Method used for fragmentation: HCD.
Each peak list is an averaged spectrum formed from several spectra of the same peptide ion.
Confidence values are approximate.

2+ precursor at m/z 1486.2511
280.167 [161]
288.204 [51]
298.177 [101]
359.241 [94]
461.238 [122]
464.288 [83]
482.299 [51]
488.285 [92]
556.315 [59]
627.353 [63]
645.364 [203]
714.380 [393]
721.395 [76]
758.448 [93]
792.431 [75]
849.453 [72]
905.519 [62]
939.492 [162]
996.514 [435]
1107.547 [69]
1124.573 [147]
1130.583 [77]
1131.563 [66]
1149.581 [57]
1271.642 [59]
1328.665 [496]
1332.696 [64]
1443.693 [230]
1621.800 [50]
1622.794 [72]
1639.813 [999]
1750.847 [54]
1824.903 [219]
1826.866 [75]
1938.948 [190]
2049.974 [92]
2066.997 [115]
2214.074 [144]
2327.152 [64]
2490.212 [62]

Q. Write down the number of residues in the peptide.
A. 27 residues.

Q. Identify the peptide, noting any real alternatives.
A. {"AIPTVYLFQNGQPVDGFQGPQPEEAIR": "99%"}

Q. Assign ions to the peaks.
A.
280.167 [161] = internal-PTV-H2O
288.204 [51] = y2
298.177 [101] = internal-PTV
359.241 [94] = y3
461.238 [122] = internal-PTVY
464.288 [83] = b5-H2O
482.299 [51] = b5
488.285 [92] = y4
556.315 [59] = unassigned
627.353 [63] = b6-H2O
645.364 [203] = b6
714.380 [393] = y6
721.395 [76] = internal-PTVYLF
758.448 [93] = b7
792.431 [75] = unassigned
849.453 [72] = unassigned
905.519 [62] = b8
939.492 [162] = y8
996.514 [435] = y9
1107.547 [69] = unassigned
1124.573 [147] = y10
1130.583 [77] = b10-NH3
1131.563 [66] = unassigned
1149.581 [57] = unassigned
1271.642 [59] = y11
1328.665 [496] = y12
1332.696 [64] = b12
1443.693 [230] = y13
1621.800 [50] = y15-H2O
1622.794 [72] = y15-NH3
1639.813 [999] = y15
1750.847 [54] = y16-NH3
1824.903 [219] = y17
1826.866 [75] = unassigned
1938.948 [190] = y18
2049.974 [92] = y19-NH3
2066.997 [115] = y19
2214.074 [144] = y20
2327.152 [64] = y21
2490.212 [62] = y22

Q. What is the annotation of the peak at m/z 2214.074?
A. Peak at m/z 2214.074, assigned y20: the last 20 residues (FQNGQPVDGFQGPQPEEAIR), charge 1+.

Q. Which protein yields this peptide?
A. Chaperedoxin (cnoX, P77395), residues 77 to 103.